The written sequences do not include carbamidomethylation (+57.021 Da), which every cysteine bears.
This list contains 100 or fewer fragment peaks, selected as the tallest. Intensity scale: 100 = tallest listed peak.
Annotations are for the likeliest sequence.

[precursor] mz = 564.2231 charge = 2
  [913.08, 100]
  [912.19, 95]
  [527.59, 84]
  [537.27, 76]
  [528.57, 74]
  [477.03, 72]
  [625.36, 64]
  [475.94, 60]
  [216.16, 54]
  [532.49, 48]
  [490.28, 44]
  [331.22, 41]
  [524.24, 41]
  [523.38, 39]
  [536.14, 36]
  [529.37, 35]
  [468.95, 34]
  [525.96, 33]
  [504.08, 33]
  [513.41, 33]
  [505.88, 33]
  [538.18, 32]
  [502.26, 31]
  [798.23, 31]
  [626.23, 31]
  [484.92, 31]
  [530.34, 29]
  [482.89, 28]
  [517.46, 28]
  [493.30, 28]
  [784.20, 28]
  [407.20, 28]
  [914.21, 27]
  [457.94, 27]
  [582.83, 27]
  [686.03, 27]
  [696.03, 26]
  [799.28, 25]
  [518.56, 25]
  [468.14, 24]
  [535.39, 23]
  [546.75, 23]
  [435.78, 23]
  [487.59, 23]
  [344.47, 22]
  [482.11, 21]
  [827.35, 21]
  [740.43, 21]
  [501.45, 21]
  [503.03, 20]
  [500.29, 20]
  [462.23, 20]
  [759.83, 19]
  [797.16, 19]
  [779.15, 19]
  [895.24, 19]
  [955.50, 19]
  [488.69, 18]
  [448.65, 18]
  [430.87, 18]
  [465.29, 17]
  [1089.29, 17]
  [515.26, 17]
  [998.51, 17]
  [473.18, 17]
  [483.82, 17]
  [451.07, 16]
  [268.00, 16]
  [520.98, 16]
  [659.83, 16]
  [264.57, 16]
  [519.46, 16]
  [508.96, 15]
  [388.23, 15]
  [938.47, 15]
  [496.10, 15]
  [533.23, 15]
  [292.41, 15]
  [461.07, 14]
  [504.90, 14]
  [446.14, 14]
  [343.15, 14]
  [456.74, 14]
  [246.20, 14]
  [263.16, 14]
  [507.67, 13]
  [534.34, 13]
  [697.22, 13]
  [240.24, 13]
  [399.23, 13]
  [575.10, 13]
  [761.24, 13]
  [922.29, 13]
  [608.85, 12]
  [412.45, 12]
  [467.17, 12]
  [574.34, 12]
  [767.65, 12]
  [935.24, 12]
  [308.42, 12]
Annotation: 216.16 [b2], 331.22 [b3], 388.23 [b4], 407.20 [y3], 574.34 [b6], 625.36 [y5], 626.23 [y5 M+1], 740.43 [y6], 912.19 [y8]
Candidate: TNDGDAM(+15.99)TMR
Probability correct: 0.95
Next best: none in contention
Modified residues: oxidation on M7
Monoisotopic mass: 1126.4383 Da
Precursor error: -5.9 ppm
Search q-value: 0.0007
Protein's organism: Pseudomonas putida

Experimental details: The analysed material came from Pseudomonas putida KT2440. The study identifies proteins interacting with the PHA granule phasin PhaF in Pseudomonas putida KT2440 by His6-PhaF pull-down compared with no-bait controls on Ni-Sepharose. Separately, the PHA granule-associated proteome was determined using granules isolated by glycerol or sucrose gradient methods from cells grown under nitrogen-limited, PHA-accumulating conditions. Conditions of this sample: strain: KT2440; material: PHA granules; medium: M63 nitrogen-limited minimal medium with 15 mM sodium octanoate; time: 24 hours; extract: glycerol gradient granule isolation. Enzyme used for proteolysis: trypsin. Fragment spectra were generated by CID and measured on LTQ Orbitrap Velos. Fragments were measured at unit resolution, so match them within 0.5 m/z.